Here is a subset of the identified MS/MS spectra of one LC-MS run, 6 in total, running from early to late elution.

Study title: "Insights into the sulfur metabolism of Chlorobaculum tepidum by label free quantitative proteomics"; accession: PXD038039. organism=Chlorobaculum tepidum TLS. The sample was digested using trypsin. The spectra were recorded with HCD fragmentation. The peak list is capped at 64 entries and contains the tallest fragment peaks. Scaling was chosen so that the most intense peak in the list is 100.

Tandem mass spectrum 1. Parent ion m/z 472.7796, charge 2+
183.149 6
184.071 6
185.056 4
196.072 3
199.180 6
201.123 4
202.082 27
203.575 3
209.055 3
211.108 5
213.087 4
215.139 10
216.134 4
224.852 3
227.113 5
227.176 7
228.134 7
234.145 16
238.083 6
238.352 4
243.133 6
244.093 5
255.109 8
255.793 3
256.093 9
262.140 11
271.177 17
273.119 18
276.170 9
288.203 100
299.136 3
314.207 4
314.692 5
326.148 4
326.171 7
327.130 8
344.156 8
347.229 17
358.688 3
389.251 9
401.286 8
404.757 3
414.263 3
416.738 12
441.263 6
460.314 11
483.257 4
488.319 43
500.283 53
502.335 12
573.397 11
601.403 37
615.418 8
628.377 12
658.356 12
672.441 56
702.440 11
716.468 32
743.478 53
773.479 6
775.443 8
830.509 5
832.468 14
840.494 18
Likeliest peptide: NSAAISIIR
Chance of being right: 0.99
Alternatives: none found
Modifications: none
Theoretical neutral mass: 943.5451 Da
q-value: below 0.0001
Source protein: site-specific DNA-methyltransferase (adenine-specific) (CT1160, Q8KD94)
Observed mass: 943.545 Da
Ion assignments: 288.203 y2; 401.286 y3; 488.319 y4; 601.403 y5; 672.441 y6; 743.478 y7; 830.509 y8; 202.082 b2; 273.119 b3; 344.156 b4; 271.177 y2-NH3; 184.071 b2-H2O; 185.056 b2-NH3; 255.109 b3-H2O; 256.093 b3-NH3; 326.148 b4-H2O; 327.130 b4-NH3; 199.180 int. II-CO; 201.123 int. IS; 227.176 int. II; 314.207 int. ISI
Apparently also in the isolation window: DGAELLISK, 2+, precursor 473.27. Ions: 234.145 y2; 244.093 b3; 347.229 y3; 460.314 y4; 573.397 y5; 702.440 y6; 773.479 y7

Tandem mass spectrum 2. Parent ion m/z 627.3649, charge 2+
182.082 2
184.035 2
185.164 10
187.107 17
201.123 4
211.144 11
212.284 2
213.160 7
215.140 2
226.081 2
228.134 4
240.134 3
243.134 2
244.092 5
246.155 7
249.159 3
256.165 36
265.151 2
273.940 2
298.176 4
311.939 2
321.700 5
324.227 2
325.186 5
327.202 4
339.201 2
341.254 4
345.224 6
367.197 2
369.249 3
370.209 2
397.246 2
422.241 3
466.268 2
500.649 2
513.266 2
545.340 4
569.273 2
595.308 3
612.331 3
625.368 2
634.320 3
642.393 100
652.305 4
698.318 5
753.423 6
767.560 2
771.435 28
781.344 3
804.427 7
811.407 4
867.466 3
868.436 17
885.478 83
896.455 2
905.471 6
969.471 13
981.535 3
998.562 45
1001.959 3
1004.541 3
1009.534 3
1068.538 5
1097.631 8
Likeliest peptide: GVVLNEPSIVAR
Chance of being right: 0.99
Alternatives: none found
Modifications: none
Theoretical neutral mass: 1252.7139 Da
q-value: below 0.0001
Source protein: Cell shape-determining protein MreB (mreB-1, Q8KEY5)
Observed mass: 1252.715 Da
Ion assignments: 246.155 y2; 345.224 y3; 545.340 y5; 642.393 y6; 321.700 y6++; 771.435 y7; 885.478 y8; 998.562 y9; 1097.631 y10; 256.165 b3; 369.249 b4; 612.331 b6; 625.368 y6-NH3; 753.423 y7-H2O; 867.466 y8-H2O; 981.535 y9-NH3; 466.268 b5-NH3; 595.308 b6-NH3; 341.254 a4; 185.164 int. VL-CO; 201.123 int. SI; 213.160 int. VL; 226.081 int. NE-H2O; 228.134 int. LN; 244.092 int. NE; 298.176 int. PSI; 327.202 int. VLN; 397.246 int. PSIV
Apparently also in the isolation window: SVVTGIEM(+15.99)FQK, 2+, precursor 627.82. Ions: 187.107 b2; 422.241 y3; 569.273 y4; 698.318 y5; 969.471 y8; 1068.538 y9

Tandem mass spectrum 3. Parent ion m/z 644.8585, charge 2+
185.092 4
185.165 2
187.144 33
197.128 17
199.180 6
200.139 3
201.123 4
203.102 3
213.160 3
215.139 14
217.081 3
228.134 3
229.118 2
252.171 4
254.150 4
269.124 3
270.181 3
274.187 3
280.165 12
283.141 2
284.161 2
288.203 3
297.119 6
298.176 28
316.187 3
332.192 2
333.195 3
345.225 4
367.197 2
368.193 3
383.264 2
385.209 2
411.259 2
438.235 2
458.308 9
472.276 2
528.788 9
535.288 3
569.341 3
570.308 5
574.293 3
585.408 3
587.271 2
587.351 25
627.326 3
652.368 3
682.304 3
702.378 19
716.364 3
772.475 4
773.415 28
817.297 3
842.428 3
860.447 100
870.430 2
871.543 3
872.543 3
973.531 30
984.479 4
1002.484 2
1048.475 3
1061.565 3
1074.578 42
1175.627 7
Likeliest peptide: LTTLSADELAVR
Chance of being right: 0.99
Alternatives: none found
Modifications: none
Theoretical neutral mass: 1287.7034 Da
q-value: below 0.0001
Source protein: Exonuclease SbcC (sbcC, Q8KDA7)
Observed mass: 1287.702 Da
Ion assignments: 274.187 y2; 345.225 y3; 458.308 y4; 773.415 y7; 860.447 y8; 973.531 y9; 1074.578 y10; 1175.627 y11; 215.139 b2; 316.187 b3; 569.341 y5-H2O; 842.428 y8-H2O; 528.788 y10-H2O++; 197.128 b2-H2O; 298.176 b3-H2O; 411.259 b4-H2O; 187.144 a2; 185.092 int. TT-H2O; 201.123 int. LS; 203.102 int. TT

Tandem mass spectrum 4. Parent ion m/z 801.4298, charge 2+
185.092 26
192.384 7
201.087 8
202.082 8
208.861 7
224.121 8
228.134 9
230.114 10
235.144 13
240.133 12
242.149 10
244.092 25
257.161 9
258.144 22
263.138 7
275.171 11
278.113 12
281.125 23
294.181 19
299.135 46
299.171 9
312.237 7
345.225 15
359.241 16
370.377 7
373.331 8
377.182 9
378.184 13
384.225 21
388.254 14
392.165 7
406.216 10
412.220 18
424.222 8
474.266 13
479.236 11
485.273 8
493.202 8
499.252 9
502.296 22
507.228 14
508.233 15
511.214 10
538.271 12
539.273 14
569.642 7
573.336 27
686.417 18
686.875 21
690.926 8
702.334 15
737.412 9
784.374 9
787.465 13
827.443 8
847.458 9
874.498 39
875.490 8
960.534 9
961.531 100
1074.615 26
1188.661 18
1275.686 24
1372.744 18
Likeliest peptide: SAAPSNLSSTLANLQK
Chance of being right: 0.99
Alternatives: none found
Modifications: none
Theoretical neutral mass: 1600.8420 Da
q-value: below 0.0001
Source protein: TonB C-terminal domain-containing protein (CT0635, Q8KEQ1)
Observed mass: 1600.845 Da
Ion assignments: 275.171 y2; 388.254 y3; 502.296 y4; 573.336 y5; 686.417 y6; 787.465 y7; 874.498 y8; 961.531 y9; 1074.615 y10; 1188.661 y11; 1275.686 y12; 1372.744 y13; 686.875 y13++; 230.114 b3; 257.161 y2-H2O; 258.144 y2-NH3; 485.273 y4-NH3; 511.214 b6-NH3; 185.092 int. PS; 202.082 int. SN; 228.134 int. NL; 240.133 int. AAP; 242.149 int. LQ; 281.125 int. PSN-H2O; 299.135 int. PSN; 299.171 int. LAN; 412.220 int. PSNL; 499.252 int. PSNLS

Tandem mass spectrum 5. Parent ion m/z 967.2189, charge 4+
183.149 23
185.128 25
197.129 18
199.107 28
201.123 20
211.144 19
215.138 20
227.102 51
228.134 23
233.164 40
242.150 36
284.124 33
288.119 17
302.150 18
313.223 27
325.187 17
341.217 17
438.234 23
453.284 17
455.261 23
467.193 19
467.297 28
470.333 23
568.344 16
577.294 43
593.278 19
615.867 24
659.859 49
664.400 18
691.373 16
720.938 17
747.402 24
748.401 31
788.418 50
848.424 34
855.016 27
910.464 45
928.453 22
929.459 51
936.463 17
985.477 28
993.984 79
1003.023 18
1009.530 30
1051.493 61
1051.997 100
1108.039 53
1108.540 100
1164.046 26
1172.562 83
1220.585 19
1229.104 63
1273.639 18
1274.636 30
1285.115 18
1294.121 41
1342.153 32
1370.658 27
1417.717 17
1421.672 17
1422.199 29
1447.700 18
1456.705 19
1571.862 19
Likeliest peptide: IFTAM(+15.99)GFGIATGPELELDEYNFDRLNFPPNHPAR
Chance of being right: 0.90
Alternatives: none found
Modifications: oxidation on M5
Theoretical neutral mass: 3864.8570 Da
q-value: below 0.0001
Source protein: Phenylalanine--tRNA ligase alpha subunit (pheS, Q8KAM6)
Observed mass: 3864.846 Da
Ion assignments: 788.418 y7; 659.859 y11++; 929.459 y15++; 993.984 y16++; 1051.493 y17++; 1108.039 y18++; 1172.562 y19++; 1229.104 y20++; 1342.153 y22++; 1370.658 y23++; 1456.705 y25++; 985.477 y16-NH3++; 1164.046 y19-NH3++; 1220.585 y20-NH3++; 1285.115 y21-NH3++; 1447.700 y25-H2O++; 936.463 b9-H2O; 233.164 a2; 185.128 int. IA; 199.107 int. PE-CO; 227.102 int. PE; 228.134 int. LN; 242.150 int. GIA; 284.124 int. GPE; 467.193 int. FTAM(+15.99); 1051.997 y17++ 13C; 1108.540 y18++ 13C

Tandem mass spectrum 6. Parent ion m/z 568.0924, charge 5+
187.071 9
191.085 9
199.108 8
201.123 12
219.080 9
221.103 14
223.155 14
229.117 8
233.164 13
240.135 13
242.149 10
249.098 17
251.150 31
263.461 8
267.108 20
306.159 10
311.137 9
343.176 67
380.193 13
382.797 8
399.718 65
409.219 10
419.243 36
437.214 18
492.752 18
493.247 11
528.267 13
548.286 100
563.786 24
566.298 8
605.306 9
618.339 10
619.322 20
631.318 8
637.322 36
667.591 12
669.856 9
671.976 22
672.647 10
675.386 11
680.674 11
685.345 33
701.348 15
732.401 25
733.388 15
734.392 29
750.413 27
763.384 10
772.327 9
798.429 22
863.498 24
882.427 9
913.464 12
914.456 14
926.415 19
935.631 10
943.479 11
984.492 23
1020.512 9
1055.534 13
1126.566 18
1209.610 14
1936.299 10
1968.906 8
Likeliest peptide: GLEHLSLLKEDAEKM(+15.99)AAADLHELMR
Chance of being right: 0.99
Alternatives: none found
Modifications: oxidation on M15
Theoretical neutral mass: 2835.4259 Da
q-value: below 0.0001
Source protein: Adenylylsulfate reductase, alpha subunit (apsA, Q8KE27)
Observed mass: 2835.426 Da
Ion assignments: 306.159 y2; 419.243 y3; 548.286 y4; 685.345 y5; 343.176 y5++; 229.117 y5+++; 798.429 y6; 399.718 y6++; 913.464 y7; 984.492 y8; 492.752 y8++; 1055.534 y9; 528.267 y9++; 1126.566 y10; 563.786 y10++; 701.348 y12++; 437.214 b4; 750.413 b7; 863.498 b8; 618.339 b11++; 1209.610 b22++; 619.322 b6-H2O; 732.401 b7-H2O; 409.219 a4; 187.071 int. DA; 191.085 int. M(+15.99)A-CO; 201.123 int. LS; 219.080 int. M(+15.99)A; 223.155 int. HL-CO; 249.098 int. EH-H2O; 251.150 int. HL; 267.108 int. EH; 380.193 int. LEH